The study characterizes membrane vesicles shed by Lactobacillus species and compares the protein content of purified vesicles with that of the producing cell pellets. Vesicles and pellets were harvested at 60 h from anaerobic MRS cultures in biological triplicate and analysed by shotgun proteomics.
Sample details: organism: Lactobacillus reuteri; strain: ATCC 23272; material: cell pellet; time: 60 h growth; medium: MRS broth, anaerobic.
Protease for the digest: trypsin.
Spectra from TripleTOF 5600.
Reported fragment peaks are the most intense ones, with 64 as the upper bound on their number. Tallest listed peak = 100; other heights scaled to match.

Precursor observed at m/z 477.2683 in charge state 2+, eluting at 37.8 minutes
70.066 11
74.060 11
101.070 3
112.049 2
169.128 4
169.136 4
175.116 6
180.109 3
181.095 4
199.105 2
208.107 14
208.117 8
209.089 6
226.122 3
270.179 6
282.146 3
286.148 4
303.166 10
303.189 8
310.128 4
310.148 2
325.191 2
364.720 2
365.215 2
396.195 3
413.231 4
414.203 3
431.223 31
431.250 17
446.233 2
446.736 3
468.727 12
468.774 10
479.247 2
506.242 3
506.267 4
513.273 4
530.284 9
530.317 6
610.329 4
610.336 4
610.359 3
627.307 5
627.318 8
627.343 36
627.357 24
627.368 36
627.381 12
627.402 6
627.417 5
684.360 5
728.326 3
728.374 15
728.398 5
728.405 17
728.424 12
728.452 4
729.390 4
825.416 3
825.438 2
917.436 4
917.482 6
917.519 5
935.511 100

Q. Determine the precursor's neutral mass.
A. Evaluating 2 × (m/z − 1.00728) gives 952.522 Da.

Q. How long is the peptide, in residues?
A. 8 residues in total.

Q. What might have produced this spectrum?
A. QPTPVQQR, 0.99

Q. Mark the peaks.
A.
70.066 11 imm. P
74.060 11 imm. T
101.070 3 a1
112.049 2 unassigned
169.128 4 unassigned
169.136 4 unassigned
175.116 6 y1
180.109 3 unassigned
181.095 4 unassigned
199.105 2 unassigned
208.107 14 b2-H2O
208.117 8 unassigned
209.089 6 b2-NH3
226.122 3 b2
270.179 6 unassigned
282.146 3 unassigned
286.148 4 y2-NH3
303.166 10 unassigned
303.189 8 y2
310.128 4 unassigned
310.148 2 b3-NH3
325.191 2 int PVQ
364.720 2 y6 2+
365.215 2 unassigned
396.195 3 unassigned
413.231 4 y7 2+
414.203 3 y3-NH3
431.223 31 y3
431.250 17 unassigned
446.233 2 unassigned
446.736 3 unassigned
468.727 12 unassigned
468.774 10 unassigned
479.247 2 unassigned
506.242 3 unassigned
506.267 4 b5-NH3
513.273 4 y4-NH3
530.284 9 unassigned
530.317 6 y4
610.329 4 y5-NH3
610.336 4 unassigned
610.359 3 unassigned
627.307 5 unassigned
627.318 8 unassigned
627.343 36 unassigned
627.357 24 y5
627.368 36 unassigned
627.381 12 unassigned
627.402 6 unassigned
627.417 5 unassigned
684.360 5 unassigned
728.326 3 unassigned
728.374 15 unassigned
728.398 5 unassigned
728.405 17 y6
728.424 12 unassigned
728.452 4 unassigned
729.390 4 unassigned
825.416 3 unassigned
825.438 2 y7
917.436 4 unassigned
917.482 6 unassigned
917.519 5 unassigned
935.511 100 unassigned

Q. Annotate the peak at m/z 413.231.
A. Assignment for m/z 413.231: y7 2+, i.e. the last 7 residues (PTPVQQR), charge 2+.

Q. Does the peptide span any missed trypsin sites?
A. There are none.